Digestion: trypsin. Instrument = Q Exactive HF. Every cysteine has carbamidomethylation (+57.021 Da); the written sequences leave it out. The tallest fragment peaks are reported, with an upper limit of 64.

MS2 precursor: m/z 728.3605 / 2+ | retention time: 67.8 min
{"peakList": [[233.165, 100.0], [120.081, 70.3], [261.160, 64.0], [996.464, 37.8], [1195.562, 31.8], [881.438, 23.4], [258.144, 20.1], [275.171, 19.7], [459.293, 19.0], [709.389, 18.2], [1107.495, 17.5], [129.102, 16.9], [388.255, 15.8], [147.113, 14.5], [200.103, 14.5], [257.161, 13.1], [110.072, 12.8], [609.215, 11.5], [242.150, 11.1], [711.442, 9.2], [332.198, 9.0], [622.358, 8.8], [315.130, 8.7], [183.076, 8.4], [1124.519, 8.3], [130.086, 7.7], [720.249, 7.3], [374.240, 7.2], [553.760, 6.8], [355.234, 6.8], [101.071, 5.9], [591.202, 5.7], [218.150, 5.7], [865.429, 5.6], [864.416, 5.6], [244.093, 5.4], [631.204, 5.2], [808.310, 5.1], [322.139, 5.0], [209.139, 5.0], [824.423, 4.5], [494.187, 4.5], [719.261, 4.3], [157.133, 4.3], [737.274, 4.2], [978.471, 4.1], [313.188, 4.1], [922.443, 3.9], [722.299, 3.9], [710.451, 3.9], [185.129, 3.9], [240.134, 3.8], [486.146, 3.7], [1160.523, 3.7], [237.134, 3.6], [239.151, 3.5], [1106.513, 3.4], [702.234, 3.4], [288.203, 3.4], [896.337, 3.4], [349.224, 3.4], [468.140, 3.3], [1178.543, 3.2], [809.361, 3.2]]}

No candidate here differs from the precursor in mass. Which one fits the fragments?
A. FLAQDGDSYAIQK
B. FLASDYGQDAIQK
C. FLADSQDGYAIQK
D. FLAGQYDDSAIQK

A = FLAQDGDSYAIQK.

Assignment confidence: 0.99
Fragment matches: 233.165 is a2+, 120.081 is F immonium, 261.160 is b2+, 996.464 is y9+, 1195.562 is y11+, 881.438 is y8+, 258.144 is y2-NH3+, 275.171 is y2+, 459.293 is y4+, 709.389 is y6+, 1107.495 is y10-NH3+, 129.102 is y1-H2O+, 388.255 is y3+, 147.113 is y1+, 200.103 is internal-AQ, 257.161 is y2-H2O+, 242.150 is internal-IQ, 332.198 is b3+, 622.358 is y5+, 315.130 is internal-AQD, 1124.519 is y10+, 130.086 is y1-NH3+, 553.760 is y10-H2O++, 101.071 is Q immonium, 864.416 is y8-NH3+, 244.093 is internal-QD, 322.139 is internal-SYA, 824.423 is y7+, 157.133 is internal-LA-CO, 313.188 is internal-LAQ, 185.129 is internal-LA, 1106.513 is y10-H2O+, 1178.543 is y11-NH3+